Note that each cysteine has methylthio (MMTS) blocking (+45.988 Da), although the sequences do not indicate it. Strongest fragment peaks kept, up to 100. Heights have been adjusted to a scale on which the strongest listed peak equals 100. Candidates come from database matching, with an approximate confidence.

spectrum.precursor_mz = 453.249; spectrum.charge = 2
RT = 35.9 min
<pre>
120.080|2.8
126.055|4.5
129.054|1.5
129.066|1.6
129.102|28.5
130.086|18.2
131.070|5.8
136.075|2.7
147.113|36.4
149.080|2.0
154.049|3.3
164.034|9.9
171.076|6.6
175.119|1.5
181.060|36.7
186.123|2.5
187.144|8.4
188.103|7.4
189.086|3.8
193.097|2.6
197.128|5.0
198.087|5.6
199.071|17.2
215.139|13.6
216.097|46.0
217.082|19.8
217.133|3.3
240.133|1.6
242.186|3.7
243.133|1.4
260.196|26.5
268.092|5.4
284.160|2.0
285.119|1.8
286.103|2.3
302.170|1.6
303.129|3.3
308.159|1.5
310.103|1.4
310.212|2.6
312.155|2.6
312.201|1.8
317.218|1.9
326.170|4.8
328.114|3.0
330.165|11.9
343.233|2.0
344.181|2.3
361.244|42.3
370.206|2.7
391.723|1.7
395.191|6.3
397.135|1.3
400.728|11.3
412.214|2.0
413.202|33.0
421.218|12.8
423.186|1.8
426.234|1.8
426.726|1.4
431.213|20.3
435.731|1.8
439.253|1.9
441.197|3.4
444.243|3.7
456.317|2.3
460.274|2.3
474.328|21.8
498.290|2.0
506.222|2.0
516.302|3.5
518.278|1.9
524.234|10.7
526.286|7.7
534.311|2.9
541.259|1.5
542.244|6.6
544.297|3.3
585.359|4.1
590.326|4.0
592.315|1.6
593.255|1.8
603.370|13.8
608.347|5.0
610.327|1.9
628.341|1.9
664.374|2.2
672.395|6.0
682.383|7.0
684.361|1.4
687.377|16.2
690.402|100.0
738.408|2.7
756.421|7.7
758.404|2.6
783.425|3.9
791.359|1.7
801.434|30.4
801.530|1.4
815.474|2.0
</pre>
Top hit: SQSEITLK
Posterior probability: 99%
Modifications: none
Theoretical neutral mass: 904.4866 Da
Matched intensity: 64%
Bonds covered: 6 of 7
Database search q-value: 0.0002
Measured neutral mass: 904.483 Da
Identified fragments: 129.102 is y1-H2O, 130.086 is y1-NH3, 147.113 is y1, 187.144 is int IT-CO, 188.103 is a2, 189.086 is int SE-CO, 197.128 is int IT-H2O, 198.087 is b2-H2O, 199.071 is b2-NH3, 215.139 is int IT, 216.097 is b2, 217.082 is int SE, 242.186 is y2-H2O, 243.133 is int EI, 260.196 is y2, 285.119 is b3-H2O, 286.103 is b3-NH3, 303.129 is b3, 312.155 is int SEI-H2O, 326.170 is int EIT-H2O, 330.165 is int SEI, 343.233 is y3-H2O, 344.181 is int EIT, 361.244 is y3, 400.728 is y7-H2O++, 431.213 is int SEIT, 444.243 is prec-H2O++, 456.317 is y4-H2O, 474.328 is y4, 585.359 is y5-H2O, 603.370 is y5, 672.395 is y6-H2O, 690.402 is y6, 801.434 is y7-NH3

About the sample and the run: Sample species: Marchantia polymorpha. enzyme=trypsin. The peptide ions were fragmented by HCD; the mass spectrometer was Orbitrap Exploris 480.